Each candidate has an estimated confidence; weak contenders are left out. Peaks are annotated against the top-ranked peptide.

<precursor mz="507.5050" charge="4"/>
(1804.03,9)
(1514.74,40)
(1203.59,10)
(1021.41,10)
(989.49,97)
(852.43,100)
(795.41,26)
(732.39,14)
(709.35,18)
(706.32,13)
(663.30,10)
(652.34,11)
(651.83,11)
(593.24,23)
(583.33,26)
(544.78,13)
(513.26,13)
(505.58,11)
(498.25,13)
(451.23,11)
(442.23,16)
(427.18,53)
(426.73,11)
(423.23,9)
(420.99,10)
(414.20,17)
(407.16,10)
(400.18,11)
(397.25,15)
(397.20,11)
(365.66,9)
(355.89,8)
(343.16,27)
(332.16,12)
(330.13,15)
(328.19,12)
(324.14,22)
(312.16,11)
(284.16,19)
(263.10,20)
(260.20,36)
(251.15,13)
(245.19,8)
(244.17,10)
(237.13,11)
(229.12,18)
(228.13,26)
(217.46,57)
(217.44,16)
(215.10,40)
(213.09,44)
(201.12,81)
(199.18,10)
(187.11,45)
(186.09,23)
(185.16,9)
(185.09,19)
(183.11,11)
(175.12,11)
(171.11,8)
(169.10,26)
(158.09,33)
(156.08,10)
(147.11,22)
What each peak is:
mz,ion
147.11,y1
260.20,y2
397.25,y3
583.33,y4
795.41,y6
852.43,y7
426.73,y7++
989.49,y8
544.78,y9++
1203.59,y10
651.83,y11++
709.35,y12++
1514.74,y13
505.58,y13+++
215.10,b2
328.19,b3
442.23,b4
513.26,b5
187.11,a2
158.09,internal NA-CO
169.10,internal AP
185.09,internal PD-CO
186.09,internal NA
201.12,internal DI-CO
213.09,internal PD
228.13,internal IN
229.12,internal DI
237.13,internal VH
251.15,internal HL
312.16,internal PDV
324.14,internal WH
330.13,internal DVD
343.16,internal DIN
407.16,internal HGPD
414.20,internal DINA
427.18,internal PDVD
451.23,internal VDVH
663.30,internal PDVDVH
Top hit: VDINAPDVDVHGPDWHLK (99%)
Formula: C91H135N25O28
Theoretical neutral mass: 2025.9908 Da
Error: +0.0 ppm
Intensity explained: 75%
Cleavages seen: 15 of 17
Protein: Neuroblast differentiation-associated protein AHNAK (AHNAK, Q09666)
Observed mass: 2025.991 Da

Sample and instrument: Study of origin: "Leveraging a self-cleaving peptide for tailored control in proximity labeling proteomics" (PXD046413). Taxon: Homo sapiens. Conditions of this sample: material: cells; extract: streptavidin pull-down of biotinylated proteins. The protease used was trypsin. MS/MS acquired on Q Exactive HF. Fragment m/z values are singly charged equivalents where a charge could be assigned, and as recorded otherwise.